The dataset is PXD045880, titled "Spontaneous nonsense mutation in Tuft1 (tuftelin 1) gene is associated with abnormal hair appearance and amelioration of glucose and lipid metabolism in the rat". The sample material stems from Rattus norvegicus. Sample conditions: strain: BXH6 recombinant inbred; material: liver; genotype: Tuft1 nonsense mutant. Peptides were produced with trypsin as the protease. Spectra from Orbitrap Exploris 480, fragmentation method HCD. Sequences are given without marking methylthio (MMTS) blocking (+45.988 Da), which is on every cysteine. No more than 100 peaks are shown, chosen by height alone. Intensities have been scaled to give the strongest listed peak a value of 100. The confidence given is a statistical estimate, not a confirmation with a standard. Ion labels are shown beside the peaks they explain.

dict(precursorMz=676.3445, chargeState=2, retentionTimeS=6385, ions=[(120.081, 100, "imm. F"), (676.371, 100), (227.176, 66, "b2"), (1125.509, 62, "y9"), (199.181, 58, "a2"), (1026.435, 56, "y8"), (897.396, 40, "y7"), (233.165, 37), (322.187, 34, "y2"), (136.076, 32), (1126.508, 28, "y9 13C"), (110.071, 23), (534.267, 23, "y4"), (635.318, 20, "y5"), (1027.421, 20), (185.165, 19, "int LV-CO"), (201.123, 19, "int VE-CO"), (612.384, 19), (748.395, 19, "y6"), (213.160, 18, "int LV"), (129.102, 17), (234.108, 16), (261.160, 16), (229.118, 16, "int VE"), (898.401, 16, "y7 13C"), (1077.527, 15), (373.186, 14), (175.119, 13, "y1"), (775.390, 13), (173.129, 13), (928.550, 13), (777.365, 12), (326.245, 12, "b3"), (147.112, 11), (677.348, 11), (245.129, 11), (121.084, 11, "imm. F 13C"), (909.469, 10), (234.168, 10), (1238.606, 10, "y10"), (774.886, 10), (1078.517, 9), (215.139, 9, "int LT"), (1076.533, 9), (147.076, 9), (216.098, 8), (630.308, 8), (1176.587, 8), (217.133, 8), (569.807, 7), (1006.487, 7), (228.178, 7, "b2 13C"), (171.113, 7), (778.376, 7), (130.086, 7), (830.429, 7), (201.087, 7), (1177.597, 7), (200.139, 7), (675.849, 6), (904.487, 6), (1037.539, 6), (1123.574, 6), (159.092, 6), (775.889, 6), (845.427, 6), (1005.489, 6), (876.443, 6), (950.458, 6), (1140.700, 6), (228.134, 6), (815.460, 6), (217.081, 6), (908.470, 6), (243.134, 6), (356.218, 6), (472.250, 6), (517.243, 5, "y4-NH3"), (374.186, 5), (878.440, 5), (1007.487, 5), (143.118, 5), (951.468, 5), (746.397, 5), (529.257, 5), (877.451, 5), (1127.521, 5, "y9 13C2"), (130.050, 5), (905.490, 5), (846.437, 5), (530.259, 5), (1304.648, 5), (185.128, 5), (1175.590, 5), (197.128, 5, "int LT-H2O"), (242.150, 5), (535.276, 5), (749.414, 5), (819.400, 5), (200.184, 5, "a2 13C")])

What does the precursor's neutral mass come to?
In daltons, 1350.674, from (m/z − 1.00728) × 2.

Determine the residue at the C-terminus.
Residue: arginine (R).

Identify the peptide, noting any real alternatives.
- ILVECLTPDFR | 99%
Probably mixed in: FLSQPFQVAEVFTGHMGK, charge 3, m/z 675.01; its peaks: y1 147.112, b2 261.160, y5 529.257, y8 876.443, y9 1005.489, y11 1175.590